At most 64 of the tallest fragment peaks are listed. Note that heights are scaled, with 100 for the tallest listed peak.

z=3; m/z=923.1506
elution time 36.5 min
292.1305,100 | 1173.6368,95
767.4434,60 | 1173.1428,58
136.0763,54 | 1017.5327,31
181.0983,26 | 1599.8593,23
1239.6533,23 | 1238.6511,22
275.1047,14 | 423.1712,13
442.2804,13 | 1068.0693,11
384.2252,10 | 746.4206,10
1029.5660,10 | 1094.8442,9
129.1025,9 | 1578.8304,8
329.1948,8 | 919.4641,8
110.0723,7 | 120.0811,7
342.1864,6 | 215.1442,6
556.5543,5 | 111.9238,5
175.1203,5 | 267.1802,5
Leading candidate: YQMPITPVTHPDGSTLYVPVELPGR, very likely, 90%
Modified residues: none; Theoretical neutral mass: 2766.4051 Da; Precursor mass error: +9.0 ppm; Share of listed intensity explained: 83%; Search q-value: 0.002; Cleavage: one end was not made by the enzyme; Residues whose order the peaks leave open: Y1-Q2, P4-I5, P7-V8, T9-H10, P11-L16, Y17-V18, P19-E21, P23-G24
Assignments:
292.1305,100 = b2 | 1173.6368,95 = y22^2+ isotope
767.4434,60 = y7 | 1173.1428,58 = y22^2+
136.0763,54 = imm(Y) | 1017.5327,31 = y19^2+
181.0983,26 = ? | 1599.8593,23 = y15
1239.6533,23 = ? | 1238.6511,22 = y23^2+
275.1047,14 = b2-17 | 423.1712,13 = b3
442.2804,13 = y4 | 1068.0693,11 = y20^2+
384.2252,10 = y7^2+ | 746.4206,10 = ?
1029.5660,10 = y9 | 1094.8442,9 = ?
129.1025,9 = ? | 1578.8304,8 = ?
329.1948,8 = y3 | 919.4641,8 = y17^2+
110.0723,7 = imm(H) | 120.0811,7 = ?
342.1864,6 = int MPI | 215.1442,6 = ?
556.5543,5 = ? | 111.9238,5 = ?
175.1203,5 = y1 | 267.1802,5 = ?

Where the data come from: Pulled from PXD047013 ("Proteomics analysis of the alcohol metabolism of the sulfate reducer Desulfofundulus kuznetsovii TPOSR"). The sample was obtained from Desulfofundulus sp. TPOSR. Enzyme used for proteolysis: trypsin. The fragmentation method was HCD, and the measurements were made on Orbitrap Exploris 480.